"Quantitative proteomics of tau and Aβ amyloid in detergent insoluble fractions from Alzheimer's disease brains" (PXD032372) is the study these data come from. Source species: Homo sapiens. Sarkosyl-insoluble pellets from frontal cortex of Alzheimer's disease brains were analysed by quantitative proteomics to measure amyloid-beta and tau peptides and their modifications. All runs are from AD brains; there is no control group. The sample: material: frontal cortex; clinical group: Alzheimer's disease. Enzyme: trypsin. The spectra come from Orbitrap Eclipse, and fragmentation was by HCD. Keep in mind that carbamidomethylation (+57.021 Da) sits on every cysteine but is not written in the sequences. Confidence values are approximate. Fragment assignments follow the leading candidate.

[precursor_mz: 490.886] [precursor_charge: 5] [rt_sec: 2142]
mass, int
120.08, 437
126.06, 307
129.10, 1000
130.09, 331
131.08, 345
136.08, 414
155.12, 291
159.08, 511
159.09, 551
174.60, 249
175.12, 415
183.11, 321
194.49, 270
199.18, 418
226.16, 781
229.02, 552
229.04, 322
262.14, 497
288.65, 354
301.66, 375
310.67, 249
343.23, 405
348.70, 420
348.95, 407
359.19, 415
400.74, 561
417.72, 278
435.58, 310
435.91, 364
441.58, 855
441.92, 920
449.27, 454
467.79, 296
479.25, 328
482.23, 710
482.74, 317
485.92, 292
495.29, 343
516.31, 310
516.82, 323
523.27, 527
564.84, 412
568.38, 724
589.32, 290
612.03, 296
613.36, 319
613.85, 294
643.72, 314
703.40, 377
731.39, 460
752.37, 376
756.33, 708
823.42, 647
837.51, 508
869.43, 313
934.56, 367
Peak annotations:
y3	343.23
y5	568.38
y8	837.51
y9	934.56
y9^2+	467.79
y10^2+	516.31
y11^2+	564.84
y12^2+	613.36
b3^2+	183.11
b5	523.27
b5^2+	262.14
b6^2+	310.67
b7^2+	359.19
b13^3+	441.58
b21^3+	703.40
y1-H2O	129.10
y1-NH3	130.09
b6-H2O^2+	301.66
PTAPK internal	495.29
b13^3+ isotope	441.92
First choice: RAHGTPPPVSPKPPPPPTAPKPVK
Confidence: 0.90
Molecular formula: C114H184N32O28
Monoisotopic mass: 2449.3958 Da
Matched intensity: 39%
From protein: Caskin-1 (CASKIN1, Q8WXD9)
Protein's organism: Homo sapiens
Neutral mass: 2449.394 Da
Order taken from the database: R1-H3, G4-T5, P8-K12, P17-A19, P20-K21, P22-K24